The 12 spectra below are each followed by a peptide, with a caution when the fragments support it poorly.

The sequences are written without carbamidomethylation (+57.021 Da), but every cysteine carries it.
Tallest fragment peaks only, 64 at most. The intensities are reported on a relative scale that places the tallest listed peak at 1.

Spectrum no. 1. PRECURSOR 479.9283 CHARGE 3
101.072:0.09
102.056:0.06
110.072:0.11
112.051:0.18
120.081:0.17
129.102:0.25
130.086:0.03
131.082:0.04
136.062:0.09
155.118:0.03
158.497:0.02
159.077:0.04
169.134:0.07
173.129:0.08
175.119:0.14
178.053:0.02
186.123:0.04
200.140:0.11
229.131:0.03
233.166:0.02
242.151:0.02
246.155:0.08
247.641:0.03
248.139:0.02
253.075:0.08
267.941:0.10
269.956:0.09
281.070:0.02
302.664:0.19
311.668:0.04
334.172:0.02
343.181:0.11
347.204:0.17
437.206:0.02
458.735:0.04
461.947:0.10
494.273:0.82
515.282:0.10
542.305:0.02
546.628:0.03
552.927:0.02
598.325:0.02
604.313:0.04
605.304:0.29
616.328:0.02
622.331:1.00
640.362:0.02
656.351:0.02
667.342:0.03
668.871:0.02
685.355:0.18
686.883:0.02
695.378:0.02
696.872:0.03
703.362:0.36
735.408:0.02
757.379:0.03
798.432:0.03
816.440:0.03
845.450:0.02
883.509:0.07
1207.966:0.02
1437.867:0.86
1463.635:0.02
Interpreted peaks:
101.07	imm. Q
102.06	imm. E
120.08	imm. F
131.08	a2
159.08	b2
175.12	y1
186.12	GK internal
229.13	y2-NH3
242.15	IQ internal
246.16	y2
247.64	y4^2+
302.66	y5-H2O^2+
311.67	y5^2+
343.18	b7-H2O^2+
347.20	y3
494.27	y4
515.28	b5
598.33	b6-H2O
604.31	y5-H2O
605.30	y5-NH3
616.33	b6
622.33	y5
640.36	y11^2+
668.87	y12^2+
685.36	b7-H2O
703.36	b7
735.41	y6
798.43	b8-H2O
816.44	b8
Match: TGKEVTSIQFTAR
Confidence in the match: very strong
Close rivals: none

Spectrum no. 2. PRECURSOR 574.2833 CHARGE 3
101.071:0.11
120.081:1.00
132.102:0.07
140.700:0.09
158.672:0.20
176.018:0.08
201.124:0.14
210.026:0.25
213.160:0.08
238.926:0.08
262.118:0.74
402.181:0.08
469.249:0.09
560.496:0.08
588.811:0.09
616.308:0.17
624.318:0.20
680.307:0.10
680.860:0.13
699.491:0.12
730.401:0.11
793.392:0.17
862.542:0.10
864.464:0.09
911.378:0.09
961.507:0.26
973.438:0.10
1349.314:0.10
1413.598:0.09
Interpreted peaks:
213.16	b2
616.31	y6-CH4SO
680.31	y6
793.39	y7
Match: VLDVGCGGGILAESM(ox)AR
Confidence in the match: weak
Close rivals: none

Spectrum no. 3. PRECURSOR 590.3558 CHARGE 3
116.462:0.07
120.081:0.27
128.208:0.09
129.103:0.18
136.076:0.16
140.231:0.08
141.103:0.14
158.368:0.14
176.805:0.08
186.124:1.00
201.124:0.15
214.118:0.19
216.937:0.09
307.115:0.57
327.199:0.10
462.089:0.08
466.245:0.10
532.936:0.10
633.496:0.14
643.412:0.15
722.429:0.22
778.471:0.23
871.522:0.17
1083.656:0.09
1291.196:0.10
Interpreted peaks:
129.10	y1-H2O
186.12	a2
201.12	LS internal
214.12	b2
327.20	b3
643.41	y6
778.47	y15^2+
871.52	y8
Match: NVLSSGKVIVEGINLVK
Confidence in the match: strong
Close rivals: none

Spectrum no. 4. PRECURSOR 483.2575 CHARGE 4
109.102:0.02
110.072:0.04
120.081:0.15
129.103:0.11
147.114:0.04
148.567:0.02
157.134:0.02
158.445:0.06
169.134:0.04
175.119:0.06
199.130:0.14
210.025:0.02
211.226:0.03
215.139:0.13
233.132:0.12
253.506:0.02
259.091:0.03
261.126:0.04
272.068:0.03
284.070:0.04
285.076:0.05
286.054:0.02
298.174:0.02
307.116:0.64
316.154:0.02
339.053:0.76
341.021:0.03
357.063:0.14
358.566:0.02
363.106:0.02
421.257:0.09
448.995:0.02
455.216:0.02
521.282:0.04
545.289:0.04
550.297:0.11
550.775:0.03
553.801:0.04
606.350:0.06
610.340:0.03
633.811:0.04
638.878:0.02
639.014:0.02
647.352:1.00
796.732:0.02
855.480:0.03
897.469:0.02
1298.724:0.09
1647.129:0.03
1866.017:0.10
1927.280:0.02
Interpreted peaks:
110.07	imm. H
120.08	imm. F
175.12	y1
233.13	a2
261.13	b2
421.26	y3
455.22	b4-CH4SO
550.30	y4
606.35	y10^2+
647.35	y5
1298.72	y11
Match: M(ox)LEEISSVKHIPEFVR
Confidence in the match: strong
Close rivals: none

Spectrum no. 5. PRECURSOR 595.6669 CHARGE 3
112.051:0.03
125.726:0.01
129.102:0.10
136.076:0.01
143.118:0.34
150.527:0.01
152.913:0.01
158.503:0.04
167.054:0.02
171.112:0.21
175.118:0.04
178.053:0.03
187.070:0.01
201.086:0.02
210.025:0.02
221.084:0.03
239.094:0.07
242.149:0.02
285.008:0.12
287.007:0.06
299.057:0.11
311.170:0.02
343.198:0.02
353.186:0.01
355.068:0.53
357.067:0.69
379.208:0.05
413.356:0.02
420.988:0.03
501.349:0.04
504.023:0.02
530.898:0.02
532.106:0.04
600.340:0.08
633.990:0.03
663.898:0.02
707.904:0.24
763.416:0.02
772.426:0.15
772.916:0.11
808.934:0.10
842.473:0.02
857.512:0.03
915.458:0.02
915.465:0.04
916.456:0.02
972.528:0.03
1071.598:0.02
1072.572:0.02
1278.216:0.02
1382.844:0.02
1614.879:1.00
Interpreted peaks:
143.12	a2
171.11	b2
175.12	y1
187.07	EG internal
201.09	AE internal
242.15	b3
343.20	KVD internal
353.19	b4-H2O
501.35	y4
707.90	y14^2+
763.42	y15-H2O^2+
772.43	y15^2+
857.51	y8
972.53	y9
1071.60	y10
1614.88	y16
Match: AVAEGASKVDGAEVVVKR
Confidence in the match: strong
Close rivals: none

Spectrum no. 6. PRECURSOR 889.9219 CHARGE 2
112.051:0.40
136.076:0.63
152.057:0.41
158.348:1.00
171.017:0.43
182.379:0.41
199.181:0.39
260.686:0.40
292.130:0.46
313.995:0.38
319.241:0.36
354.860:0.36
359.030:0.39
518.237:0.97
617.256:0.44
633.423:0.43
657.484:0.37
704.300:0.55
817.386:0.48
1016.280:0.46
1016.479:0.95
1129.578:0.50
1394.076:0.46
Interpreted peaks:
136.08	imm. Y
292.13	b2
518.24	y4
704.30	y6
817.39	y7
1016.48	y9
1129.58	y10
Match: YQDGSVLAQLGEPDMR
Confidence in the match: strong
Close rivals: none

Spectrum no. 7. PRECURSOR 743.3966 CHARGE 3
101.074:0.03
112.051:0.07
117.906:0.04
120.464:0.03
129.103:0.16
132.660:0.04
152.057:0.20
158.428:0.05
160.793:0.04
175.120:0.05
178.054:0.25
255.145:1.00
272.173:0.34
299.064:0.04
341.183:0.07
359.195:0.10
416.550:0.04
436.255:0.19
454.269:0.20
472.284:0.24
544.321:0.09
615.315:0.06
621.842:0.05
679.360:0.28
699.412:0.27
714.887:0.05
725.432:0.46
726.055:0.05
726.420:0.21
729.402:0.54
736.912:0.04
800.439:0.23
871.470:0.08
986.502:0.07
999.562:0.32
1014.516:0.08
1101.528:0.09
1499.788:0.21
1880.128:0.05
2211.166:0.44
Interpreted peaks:
175.12	y1
544.32	y5
615.32	y12^2+
621.84	b12^2+
679.36	b13^2+
714.89	b14^2+
729.40	y7
800.44	y8
871.47	y9
986.50	y10
999.56	b10
1014.52	y20^2+
1101.53	y11
1499.79	b15
Match: LSSGLRINSAKDDAAGQAIANR
Confidence in the match: strong
Close rivals: none

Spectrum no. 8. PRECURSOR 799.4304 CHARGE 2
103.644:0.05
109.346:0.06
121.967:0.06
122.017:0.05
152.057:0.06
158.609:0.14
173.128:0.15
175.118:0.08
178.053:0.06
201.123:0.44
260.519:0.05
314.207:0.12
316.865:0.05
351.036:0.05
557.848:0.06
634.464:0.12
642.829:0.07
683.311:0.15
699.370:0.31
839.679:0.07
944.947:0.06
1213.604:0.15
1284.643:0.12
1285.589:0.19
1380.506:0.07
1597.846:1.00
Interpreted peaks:
173.13	a2
175.12	y1
201.12	b2
314.21	b3
642.83	y11^2+
699.37	y12^2+
1213.60	y10
1284.64	y11
1597.85	p
Match: SLIADEDNPNLKLR
Confidence in the match: strong
Close rivals: none

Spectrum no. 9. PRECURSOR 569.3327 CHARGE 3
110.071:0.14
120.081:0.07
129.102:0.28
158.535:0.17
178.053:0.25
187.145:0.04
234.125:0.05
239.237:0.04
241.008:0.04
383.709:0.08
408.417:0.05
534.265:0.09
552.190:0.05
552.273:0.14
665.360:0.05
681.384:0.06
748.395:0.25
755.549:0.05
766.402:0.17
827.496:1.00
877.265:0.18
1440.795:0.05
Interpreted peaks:
110.07	imm. H
129.10	y1-H2O
187.15	y3^2+
383.71	b7^2+
534.27	b5-H2O
552.27	b5
665.36	b6
748.40	b7-H2O
766.40	b7
827.50	y7
Match: HVDSLITIPNDKLLK
Confidence in the match: strong
Close rivals: none

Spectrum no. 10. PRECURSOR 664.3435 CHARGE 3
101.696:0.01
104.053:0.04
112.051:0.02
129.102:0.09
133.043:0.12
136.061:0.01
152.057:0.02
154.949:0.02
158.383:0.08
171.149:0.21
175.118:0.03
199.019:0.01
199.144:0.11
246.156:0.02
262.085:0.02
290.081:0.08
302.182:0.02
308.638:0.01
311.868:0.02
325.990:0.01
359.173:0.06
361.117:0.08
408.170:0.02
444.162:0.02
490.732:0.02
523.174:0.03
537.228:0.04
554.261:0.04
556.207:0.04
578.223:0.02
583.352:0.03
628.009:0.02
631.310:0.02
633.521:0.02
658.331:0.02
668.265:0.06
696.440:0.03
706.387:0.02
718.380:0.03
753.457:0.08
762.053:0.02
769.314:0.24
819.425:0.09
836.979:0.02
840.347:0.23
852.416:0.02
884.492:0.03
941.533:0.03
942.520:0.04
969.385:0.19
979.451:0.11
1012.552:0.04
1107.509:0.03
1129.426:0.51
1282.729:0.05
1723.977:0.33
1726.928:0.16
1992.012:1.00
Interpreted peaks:
104.05	imm. M
133.04	imm. C(cam)
175.12	y1
302.18	y5^2+
554.26	y10^2+
583.35	b5
658.33	p-H2O^3+
696.44	b6
718.38	y6
753.46	b7
819.43	y7
852.42	y16-H2O^2+
884.49	b8
941.53	b9
979.45	y8
1012.55	b10
1107.51	y10
Match: LRDVVIGMGACTDSKVNR
Confidence in the match: strong
Close rivals: none

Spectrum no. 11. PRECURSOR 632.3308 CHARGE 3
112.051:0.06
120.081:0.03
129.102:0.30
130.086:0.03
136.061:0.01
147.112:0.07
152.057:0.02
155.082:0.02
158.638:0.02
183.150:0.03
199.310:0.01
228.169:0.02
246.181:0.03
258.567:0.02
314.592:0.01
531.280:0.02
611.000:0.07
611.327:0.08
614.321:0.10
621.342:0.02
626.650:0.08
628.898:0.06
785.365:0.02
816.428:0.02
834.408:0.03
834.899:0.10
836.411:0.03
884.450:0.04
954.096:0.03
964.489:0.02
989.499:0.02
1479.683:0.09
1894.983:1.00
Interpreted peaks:
120.08	imm. F
129.10	y1-H2O
130.09	y1-NH3
147.11	y1
228.17	b2
246.18	y2
531.28	y9-H2O^2+
611.00	p-CH4SO^3+
621.34	y5
626.65	p-NH3^3+
816.43	b8
834.41	y15^2+
1894.98	p
Match: KVVM(ox)TGPSKDNTPMFVK
Confidence in the match: strong
Close rivals: none

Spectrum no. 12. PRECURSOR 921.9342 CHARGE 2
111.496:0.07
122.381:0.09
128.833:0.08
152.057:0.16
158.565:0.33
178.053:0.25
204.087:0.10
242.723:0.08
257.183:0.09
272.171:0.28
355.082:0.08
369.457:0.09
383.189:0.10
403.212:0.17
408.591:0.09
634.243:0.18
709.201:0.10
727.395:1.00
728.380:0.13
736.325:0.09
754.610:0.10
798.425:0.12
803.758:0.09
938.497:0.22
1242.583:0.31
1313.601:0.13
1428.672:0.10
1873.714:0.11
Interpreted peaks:
272.17	y2
383.19	b4-H2O
403.21	y3
727.40	y6
798.43	y7
1242.58	y11
1313.60	y12
Match: LAESEASNDQAPVQMPR
Confidence in the match: strong
Close rivals: none

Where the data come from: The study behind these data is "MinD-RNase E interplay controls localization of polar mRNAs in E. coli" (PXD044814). Origin (species): Escherichia coli. The study asks which proteins localize E. coli mRNAs to the cell poles. Polar transcripts tagged with MS2 binding sites, or an untagged binding-site control, were expressed in a minicell-producing strain. Proteins bound to MS2-GFP were pulled down from purified minicells with anti-GFP and identified by LC-MS/MS. Digestion enzyme: trypsin. Acquired on Q Exactive Plus. Fragment peaks have been charge-reduced to 1+ wherever their charge could be determined.